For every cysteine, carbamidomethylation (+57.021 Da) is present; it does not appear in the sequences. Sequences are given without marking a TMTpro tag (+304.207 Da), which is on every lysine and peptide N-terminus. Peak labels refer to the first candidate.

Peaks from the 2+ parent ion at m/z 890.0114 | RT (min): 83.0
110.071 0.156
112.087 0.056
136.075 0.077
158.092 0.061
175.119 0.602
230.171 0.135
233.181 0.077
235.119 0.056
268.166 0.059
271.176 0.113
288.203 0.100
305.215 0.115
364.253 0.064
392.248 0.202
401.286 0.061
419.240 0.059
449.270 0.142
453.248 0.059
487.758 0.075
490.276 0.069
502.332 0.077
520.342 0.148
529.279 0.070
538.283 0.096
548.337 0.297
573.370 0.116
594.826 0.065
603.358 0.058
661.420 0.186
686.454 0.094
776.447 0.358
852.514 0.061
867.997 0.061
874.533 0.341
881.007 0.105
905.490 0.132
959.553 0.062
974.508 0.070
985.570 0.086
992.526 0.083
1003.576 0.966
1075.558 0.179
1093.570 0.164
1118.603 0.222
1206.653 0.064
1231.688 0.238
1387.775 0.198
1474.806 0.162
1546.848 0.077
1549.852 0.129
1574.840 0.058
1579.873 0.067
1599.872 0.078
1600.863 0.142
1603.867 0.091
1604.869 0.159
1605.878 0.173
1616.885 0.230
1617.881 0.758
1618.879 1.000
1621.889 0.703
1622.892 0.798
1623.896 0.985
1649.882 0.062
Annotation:
y1: 175.119
y2: 288.203
y3: 401.286
y4: 502.332
y5: 573.370
y6: 686.454
y8: 874.533
y9: 1003.576
y10: 1118.603
y11: 1231.688
y13: 1387.775
b1: 392.248
b2: 449.270
b3: 548.337
b4: 661.420
b5: 776.447
b6: 905.490
b7: 992.526
b8: 1093.570
b9: 1206.653
y1-17: 158.092
y2-17: 271.176
y9-18: 985.570
b7-18: 974.508
b8-18: 1075.558
a1: 364.253
a3: 520.342
parent-18(2+): 881.007
immonium R-17: 112.087
tag ion: 305.215
Leading candidate: SGVLDESTIATILR
Estimated probability: 99%
PTMs: only the fixed ones
Formula: C71[13C]7H136N18[15N]2O26
Calculated monoisotopic mass: 1778.0110 Da
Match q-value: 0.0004
Order taken from the database: none

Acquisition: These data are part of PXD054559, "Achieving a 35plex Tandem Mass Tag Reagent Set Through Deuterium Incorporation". The sample derives from Homo sapiens. The study extends TMTpro isobaric tagging to a 35-plex set by adding deuterium-containing reporter variants, normalising non-deuterated and deuterated channels as separate sub-plexes joined by a bridge channel. The approach was applied to compare protein expression between human cell lines and to a cysteine chemoproteomics experiment for compounds binding Pin1 cysteine-113. Recorded for this sample: material: cells. Digestion: trypsin. MS/MS fragmentation: HCD.